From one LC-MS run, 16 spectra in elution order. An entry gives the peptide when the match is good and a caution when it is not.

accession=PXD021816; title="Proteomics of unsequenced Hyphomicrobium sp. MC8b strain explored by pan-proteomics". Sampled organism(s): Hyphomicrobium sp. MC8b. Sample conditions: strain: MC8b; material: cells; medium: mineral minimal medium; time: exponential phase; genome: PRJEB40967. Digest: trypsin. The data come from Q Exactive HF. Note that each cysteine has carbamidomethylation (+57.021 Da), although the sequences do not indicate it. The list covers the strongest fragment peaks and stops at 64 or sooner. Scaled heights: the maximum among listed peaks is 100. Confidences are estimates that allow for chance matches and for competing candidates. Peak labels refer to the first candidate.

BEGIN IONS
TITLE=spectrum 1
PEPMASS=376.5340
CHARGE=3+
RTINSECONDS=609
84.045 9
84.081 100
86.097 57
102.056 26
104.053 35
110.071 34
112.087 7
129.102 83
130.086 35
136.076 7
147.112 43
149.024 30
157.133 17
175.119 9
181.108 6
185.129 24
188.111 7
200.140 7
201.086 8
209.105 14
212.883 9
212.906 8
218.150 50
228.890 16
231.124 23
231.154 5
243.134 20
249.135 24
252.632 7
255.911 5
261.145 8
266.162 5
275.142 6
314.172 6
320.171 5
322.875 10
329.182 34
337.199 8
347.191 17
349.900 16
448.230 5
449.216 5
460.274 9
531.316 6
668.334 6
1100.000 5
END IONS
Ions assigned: nothing assigned
What it could be: unidentified

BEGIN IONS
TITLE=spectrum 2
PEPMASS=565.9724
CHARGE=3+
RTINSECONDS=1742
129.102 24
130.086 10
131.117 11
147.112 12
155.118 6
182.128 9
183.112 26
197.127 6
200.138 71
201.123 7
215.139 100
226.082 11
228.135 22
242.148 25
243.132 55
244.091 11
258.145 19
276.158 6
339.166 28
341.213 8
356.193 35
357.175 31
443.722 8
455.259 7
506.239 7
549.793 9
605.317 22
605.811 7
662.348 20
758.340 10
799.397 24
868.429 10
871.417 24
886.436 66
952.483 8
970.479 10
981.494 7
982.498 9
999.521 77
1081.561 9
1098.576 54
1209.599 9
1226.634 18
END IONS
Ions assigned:
147.112  y1 +K
276.158  y2 +E
506.239  y4 +TE
662.348  y5 +R
886.436  y7 +AH[Oxidation]
443.722  y7++
999.521  y8 +L
1098.576  y9 +V
549.793  y9++
1226.634  y10 +Q
243.132  b2 +LE
357.175  b3 +N
129.102  y1-H2O
130.086  y1-NH3
258.145  y2-H2O
868.429  y7-H2O
981.494  y8-H2O
982.498  y8-NH3
1081.561  y9-NH3
1209.599  y10-NH3
605.317  y10-NH3++
339.166  b3-H2O
215.139  a2
200.138  internal NL-CO
226.082  internal EN-H2O
228.135  internal NL
242.148  internal LQ
244.091  internal EN
356.193  internal NLQ
455.259  internal NLQV
What it could be:
* LENLQVLAH[Oxidation]RTEEK [0.55]
* another sequence or form [0.45]

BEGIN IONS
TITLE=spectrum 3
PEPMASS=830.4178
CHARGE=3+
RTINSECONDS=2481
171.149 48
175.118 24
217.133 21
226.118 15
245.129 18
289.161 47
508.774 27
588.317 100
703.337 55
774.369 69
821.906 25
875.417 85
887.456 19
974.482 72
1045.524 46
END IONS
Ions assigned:
175.118  y1 +R
588.317  y6
703.337  y7 +D
774.369  y8 +A
875.417  y9 +T
974.482  y10 +V
1045.524  y11 +A
171.149  a2
217.133  internal PF-CO
226.118  internal PQ
245.129  internal PF
What it could be:
* VVPFKPQNM[Oxidation]SNNAAVTADGGEIGR via the M+1 peak [0.70]
* VVP[Oxidation]FKPQNMSNNAAVTADGGEIGR via the M+1 peak [0.10]
* VVPFKP[Oxidation]QNMSNNAAVTADGGEIGR via the M+1 peak [0.10]
* another sequence or form [0.10]

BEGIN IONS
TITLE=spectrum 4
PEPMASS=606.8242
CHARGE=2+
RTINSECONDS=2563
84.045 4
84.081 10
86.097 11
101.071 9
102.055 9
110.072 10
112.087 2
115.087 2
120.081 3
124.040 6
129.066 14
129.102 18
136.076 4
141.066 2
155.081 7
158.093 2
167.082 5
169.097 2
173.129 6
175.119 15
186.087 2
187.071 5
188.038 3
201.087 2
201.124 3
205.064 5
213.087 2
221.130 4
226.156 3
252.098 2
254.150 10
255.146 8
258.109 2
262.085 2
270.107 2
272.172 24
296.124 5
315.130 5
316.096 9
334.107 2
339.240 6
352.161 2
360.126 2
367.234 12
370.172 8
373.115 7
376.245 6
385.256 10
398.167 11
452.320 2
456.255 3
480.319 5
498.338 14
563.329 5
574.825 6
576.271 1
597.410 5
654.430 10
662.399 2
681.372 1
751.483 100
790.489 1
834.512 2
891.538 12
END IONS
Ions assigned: nothing assigned
What it could be: unassigned

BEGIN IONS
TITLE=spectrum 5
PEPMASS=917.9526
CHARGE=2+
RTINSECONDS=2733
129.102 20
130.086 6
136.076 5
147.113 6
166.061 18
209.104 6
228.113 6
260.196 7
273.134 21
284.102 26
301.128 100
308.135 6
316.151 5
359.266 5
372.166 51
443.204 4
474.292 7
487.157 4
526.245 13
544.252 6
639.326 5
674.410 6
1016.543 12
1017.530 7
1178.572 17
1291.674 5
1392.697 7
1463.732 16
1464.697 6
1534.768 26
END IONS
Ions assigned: nothing assigned
What it could be: unknown

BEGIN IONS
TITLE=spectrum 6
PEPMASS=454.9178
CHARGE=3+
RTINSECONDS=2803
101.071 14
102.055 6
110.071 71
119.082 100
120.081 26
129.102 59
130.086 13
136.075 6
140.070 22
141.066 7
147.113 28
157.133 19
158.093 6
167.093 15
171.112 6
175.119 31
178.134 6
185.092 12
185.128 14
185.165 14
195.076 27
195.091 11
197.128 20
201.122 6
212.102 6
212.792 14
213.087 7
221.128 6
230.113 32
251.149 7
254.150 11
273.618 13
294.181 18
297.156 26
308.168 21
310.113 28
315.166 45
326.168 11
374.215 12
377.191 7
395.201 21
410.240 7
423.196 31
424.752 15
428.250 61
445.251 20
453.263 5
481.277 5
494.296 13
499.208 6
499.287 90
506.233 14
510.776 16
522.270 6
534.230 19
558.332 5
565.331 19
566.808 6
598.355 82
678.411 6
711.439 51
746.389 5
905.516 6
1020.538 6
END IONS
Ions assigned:
147.113  y1 +K
315.166  y3 +N[Ammonia-loss]A
428.250  y4 +L
499.287  y5 +A
598.355  y6 +V
711.439  y7 +L
424.752  y8++ +H
905.516  y9 +G
453.263  y9++
1020.538  y10 +D
510.776  y10++
230.113  b2 +TQ
129.102  y1-H2O
130.086  y1-NH3
201.122  y2-NH3
297.156  y3-H2O
410.240  y4-H2O
212.102  b2-H2O
213.087  b2-NH3
326.168  b3-NH3
157.133  internal AL-CO
171.112  internal VA
185.128  internal AL
251.149  internal HL
310.113  internal DGH
423.196  internal LDGH
101.071  Q immonium
110.071  H immonium
What it could be:
* TQLDGHLVALN[Ammonia-loss]AK [0.65]
* another sequence or form [0.35]

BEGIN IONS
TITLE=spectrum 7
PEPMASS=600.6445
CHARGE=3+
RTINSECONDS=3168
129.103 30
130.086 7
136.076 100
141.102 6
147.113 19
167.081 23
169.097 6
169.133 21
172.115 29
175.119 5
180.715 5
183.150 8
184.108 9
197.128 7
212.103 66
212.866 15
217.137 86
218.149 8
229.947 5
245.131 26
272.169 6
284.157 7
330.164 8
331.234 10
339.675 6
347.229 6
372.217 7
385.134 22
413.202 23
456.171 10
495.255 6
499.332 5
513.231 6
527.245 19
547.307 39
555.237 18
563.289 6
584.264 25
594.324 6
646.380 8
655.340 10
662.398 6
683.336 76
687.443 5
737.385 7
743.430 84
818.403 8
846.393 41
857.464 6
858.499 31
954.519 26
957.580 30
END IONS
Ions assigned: nothing assigned
What it could be: none found

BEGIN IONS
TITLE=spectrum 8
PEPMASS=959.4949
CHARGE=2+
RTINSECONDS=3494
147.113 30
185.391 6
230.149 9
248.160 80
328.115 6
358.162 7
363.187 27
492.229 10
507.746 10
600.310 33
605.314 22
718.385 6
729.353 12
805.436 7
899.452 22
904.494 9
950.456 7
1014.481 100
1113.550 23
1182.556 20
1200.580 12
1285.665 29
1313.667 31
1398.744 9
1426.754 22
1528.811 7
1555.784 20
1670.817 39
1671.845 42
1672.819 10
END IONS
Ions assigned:
147.113  y1 +K
248.160  y2 +T
363.187  y3 +D
492.229  y4 +E
605.314  y5 +L
805.436  y7 +SL
904.494  y8 +V
600.310  b5
729.353  b6 +E
899.452  b8 +GI
1014.481  b9 +D
507.746  b9++
1113.550  b10 +V
1200.580  b11 +S
1313.667  b12 +L
1426.754  b13 +L
1555.784  b14 +E
1670.817  b15 +D
230.149  y2-H2O
1672.819  y15-H2O
1182.556  b11-H2O
1285.665  a12
358.162  internal LED
What it could be:
* VQRSD[Methyl]EGIDVSLLEDTK [0.55]
* VQR[Methyl]SDEGIDVSLLEDTK [0.30]
* another sequence or form [0.15]

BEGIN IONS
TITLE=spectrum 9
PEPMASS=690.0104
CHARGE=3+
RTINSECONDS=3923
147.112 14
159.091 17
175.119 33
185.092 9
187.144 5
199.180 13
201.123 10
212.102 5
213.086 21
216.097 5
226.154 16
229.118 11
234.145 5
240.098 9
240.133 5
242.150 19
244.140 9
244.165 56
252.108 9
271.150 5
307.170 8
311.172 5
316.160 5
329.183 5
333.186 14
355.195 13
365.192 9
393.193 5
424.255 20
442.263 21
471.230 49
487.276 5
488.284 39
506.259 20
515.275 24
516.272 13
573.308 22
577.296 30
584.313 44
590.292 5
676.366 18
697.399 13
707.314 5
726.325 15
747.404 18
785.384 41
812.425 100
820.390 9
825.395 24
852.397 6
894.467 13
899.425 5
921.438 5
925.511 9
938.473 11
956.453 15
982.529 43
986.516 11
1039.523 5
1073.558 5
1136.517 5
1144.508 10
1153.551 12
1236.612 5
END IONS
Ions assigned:
175.119  y1 +R
333.186  y3 +AS
707.314  y6 +QMD
820.390  y7 +L
921.438  y8 +T
271.150  b2 +RN
515.275  b4 +PF
355.195  b6++ +PP
244.140  y2-H2O
316.160  y3-NH3
216.097  y4-NH3++
487.276  a4
What it could be:
* RNPFPPFTTSTLQMDASR via the M+2 peak [0.85]
* another sequence or form [0.15]

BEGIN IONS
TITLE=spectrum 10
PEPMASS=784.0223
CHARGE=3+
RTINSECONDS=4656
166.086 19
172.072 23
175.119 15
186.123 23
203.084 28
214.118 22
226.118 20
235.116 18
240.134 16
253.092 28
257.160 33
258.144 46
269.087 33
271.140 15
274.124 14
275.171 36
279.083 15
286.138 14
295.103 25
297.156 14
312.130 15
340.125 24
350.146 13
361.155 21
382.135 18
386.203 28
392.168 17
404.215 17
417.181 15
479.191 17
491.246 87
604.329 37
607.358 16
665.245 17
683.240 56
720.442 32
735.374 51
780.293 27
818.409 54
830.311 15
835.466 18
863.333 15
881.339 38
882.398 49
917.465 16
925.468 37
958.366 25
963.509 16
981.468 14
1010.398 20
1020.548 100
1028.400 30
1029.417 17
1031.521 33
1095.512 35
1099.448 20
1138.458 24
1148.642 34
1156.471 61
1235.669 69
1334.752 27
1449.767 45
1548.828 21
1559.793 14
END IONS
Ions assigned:
491.246  y4
253.092  b2 +HD
382.135  b3 +E
683.240  b5 +WD
830.311  b6 +F
958.366  b8 +AG
What it could be:
* HDEWDFAGVNVIM[Oxidation]LSEQTDK [0.45]
* another sequence or form [0.55]

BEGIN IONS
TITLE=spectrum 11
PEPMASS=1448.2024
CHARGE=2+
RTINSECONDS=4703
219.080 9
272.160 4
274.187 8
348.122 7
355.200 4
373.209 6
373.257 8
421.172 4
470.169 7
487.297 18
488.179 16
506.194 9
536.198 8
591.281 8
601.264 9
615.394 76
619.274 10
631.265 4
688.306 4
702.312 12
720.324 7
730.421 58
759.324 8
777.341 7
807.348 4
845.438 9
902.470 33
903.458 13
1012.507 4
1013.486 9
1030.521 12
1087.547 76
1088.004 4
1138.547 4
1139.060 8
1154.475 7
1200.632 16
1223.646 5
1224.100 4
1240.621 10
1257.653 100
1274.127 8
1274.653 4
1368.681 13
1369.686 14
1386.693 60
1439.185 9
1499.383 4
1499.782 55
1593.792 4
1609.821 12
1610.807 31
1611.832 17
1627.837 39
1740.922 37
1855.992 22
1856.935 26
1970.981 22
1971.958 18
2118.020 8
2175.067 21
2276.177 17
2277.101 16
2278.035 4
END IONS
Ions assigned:
274.187  y2 +VR
373.257  y3 +V
487.297  y4 +N
615.394  y5 +K
730.421  y6 +D
845.438  y7 +D
902.470  y8 +G
1030.521  y9 +Q
1087.547  y10 +G
1200.632  y11 +I
1257.653  y12 +G
1386.693  y13 +E
1499.782  y14 +L
1627.837  y15 +Q
1740.922  y16 +I
1970.981  y18 +DD
2175.067  y20 +GF
1138.547  y21++ +T
1274.127  y24++ +TGL
219.080  b2 +SM
348.122  b3 +E
506.194  b5 +TG
619.274  b6 +L
720.324  b7 +T
777.341  b8 +G
1154.475  b11 +FDD
1012.507  y9-H2O
1240.621  y12-NH3
1368.681  y13-H2O
1609.821  y15-H2O
1610.807  y15-NH3
488.179  b5-H2O
601.264  b6-H2O
702.312  b7-H2O
591.281  a6
1439.185  prec-NH3++
272.160  internal TGL
373.209  internal TGLT
421.172  internal TGFD
1369.686  y13-H2O iso1
What it could be:
* SMETGLTGFDDIQLEGIGQGDDKNVVR via the M+1 peak [0.99]

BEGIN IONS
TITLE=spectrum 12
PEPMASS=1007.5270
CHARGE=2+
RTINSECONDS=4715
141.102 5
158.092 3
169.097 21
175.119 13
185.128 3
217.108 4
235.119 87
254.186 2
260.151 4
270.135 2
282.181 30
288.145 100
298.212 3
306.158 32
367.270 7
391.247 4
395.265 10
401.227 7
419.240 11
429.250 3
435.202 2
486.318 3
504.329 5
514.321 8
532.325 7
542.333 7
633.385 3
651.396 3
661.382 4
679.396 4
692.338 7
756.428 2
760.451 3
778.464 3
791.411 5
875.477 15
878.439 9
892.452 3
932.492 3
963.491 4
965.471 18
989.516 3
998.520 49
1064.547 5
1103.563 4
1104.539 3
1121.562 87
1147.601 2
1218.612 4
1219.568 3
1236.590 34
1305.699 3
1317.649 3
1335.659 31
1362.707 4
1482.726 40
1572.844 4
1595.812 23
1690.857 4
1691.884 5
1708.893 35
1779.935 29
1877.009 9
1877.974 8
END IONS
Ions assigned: nothing assigned
What it could be: unknown

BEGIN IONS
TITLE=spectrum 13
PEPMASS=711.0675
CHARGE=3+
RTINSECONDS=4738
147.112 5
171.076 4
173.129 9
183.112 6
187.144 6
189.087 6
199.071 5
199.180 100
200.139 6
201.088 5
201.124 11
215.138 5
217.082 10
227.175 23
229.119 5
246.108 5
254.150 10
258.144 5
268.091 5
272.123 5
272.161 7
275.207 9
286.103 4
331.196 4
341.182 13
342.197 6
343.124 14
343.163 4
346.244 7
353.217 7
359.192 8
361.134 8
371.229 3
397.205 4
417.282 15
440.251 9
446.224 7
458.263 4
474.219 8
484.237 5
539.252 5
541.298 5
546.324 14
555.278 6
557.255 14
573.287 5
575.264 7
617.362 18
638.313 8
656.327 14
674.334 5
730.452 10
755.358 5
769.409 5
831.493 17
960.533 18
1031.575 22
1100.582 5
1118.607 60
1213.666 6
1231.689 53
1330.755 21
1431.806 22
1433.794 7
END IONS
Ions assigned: nothing assigned
What it could be: not identified

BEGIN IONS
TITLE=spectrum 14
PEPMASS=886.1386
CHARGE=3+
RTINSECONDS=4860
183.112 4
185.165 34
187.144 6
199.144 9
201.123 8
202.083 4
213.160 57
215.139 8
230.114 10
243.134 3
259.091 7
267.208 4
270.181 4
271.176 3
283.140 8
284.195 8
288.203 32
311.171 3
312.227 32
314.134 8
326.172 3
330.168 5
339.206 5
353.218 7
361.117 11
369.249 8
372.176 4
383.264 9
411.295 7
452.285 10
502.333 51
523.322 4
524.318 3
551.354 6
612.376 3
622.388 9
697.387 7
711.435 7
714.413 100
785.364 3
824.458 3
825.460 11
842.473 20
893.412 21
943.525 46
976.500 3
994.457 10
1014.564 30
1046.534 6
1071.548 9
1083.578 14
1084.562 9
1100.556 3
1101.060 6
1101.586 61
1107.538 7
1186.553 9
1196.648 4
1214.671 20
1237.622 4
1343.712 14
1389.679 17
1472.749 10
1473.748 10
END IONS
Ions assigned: nothing assigned
What it could be: none found

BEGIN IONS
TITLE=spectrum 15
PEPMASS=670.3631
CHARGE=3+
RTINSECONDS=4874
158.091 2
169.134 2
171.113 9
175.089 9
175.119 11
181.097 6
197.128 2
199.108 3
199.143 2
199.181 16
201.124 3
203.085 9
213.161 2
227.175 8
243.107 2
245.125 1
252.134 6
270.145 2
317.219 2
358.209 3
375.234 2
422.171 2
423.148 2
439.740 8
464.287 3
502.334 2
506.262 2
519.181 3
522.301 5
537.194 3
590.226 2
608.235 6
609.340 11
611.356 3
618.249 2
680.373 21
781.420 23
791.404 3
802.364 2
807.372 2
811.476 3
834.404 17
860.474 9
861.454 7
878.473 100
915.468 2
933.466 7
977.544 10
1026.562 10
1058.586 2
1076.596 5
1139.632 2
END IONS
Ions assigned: nothing assigned
What it could be: none found

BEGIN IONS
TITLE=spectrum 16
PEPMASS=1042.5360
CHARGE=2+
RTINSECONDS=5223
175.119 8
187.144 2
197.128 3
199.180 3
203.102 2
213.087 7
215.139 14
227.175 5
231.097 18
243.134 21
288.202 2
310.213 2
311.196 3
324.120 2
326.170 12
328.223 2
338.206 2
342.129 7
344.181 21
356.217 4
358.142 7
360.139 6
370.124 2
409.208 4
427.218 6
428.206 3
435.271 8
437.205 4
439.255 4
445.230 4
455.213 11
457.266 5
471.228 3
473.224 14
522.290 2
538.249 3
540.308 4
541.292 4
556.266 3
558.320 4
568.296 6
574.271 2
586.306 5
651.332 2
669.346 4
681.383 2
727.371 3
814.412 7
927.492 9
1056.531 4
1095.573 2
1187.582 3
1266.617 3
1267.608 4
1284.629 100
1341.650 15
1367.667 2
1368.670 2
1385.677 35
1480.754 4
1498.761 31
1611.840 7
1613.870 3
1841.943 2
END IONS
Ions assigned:
288.202  y2 +VR[Methyl]
435.271  y3 +F
727.371  y5 +YE
814.412  y6 +S
927.492  y7 +I
1056.531  y8 +E
1187.582  y9 +M
1284.629  y10 +P
1385.677  y11 +T
1498.761  y12 +L
1611.840  y13 +I
1841.943  y15 +TE
243.134  b2 +LE
344.181  b3 +T
473.224  b4 +E
586.306  b5 +I
1266.617  y10-H2O
1267.608  y10-NH3
1367.667  y11-H2O
1480.754  y12-H2O
326.170  b3-H2O
455.213  b4-H2O
568.296  b5-H2O
681.383  b6-H2O
215.139  a2
445.230  a4
199.180  internal IL-CO
203.102  internal ET-CO
213.087  internal ET-H2O
227.175  internal IL
231.097  internal ET
310.213  internal ILT-H2O
328.223  internal ILT
338.206  internal EIL-H2O
342.129  internal ETE-H2O
356.217  internal EIL
358.142  internal PME
360.139  internal ETE
457.266  internal TEIL
471.228  internal PMEI
1368.670  y11-H2O iso1
What it could be:
* LETEILTPMEISYEFVR[Methyl] [0.30]
* LETEILTPMEISYE[Methyl]FVR [0.20]
* another sequence or form [0.50]